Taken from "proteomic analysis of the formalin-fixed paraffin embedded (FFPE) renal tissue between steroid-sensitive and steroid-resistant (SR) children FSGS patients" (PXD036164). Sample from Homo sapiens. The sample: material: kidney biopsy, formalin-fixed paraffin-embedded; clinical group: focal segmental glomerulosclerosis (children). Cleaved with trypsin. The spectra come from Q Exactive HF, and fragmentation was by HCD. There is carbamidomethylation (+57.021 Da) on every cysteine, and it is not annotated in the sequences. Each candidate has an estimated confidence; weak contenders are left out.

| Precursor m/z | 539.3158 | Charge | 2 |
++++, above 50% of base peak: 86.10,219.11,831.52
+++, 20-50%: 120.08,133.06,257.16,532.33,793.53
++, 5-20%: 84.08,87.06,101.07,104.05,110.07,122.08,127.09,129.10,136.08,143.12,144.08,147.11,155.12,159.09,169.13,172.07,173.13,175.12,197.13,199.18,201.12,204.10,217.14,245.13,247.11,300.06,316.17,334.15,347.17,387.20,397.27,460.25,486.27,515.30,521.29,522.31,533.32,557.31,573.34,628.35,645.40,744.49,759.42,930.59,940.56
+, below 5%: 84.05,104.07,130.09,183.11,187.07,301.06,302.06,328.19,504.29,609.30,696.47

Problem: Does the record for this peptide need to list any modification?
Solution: Yes, as follows: oxidation on M1.

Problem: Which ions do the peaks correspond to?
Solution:
- y1+ +R, 175.12
- y4+ +PIF, 532.33
- y5+ +L, 645.40
- y6+ +V, 744.49
- y7+ +S, 831.52
- y8+ +V, 930.59
- b2+ +M[Oxidation]V, 247.11
- b3+ +S, 334.15
- y4-NH3+, 515.30
- b2-CH4SO+, 183.11
- a2+, 219.11
- Imm-L/I, 86.10
- Imm-M, 104.05
- Imm-F, 120.08

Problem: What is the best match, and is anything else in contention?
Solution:
  M[Oxidation]VSVLPIFR (prob. 99%)

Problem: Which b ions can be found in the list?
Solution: b2 and b3.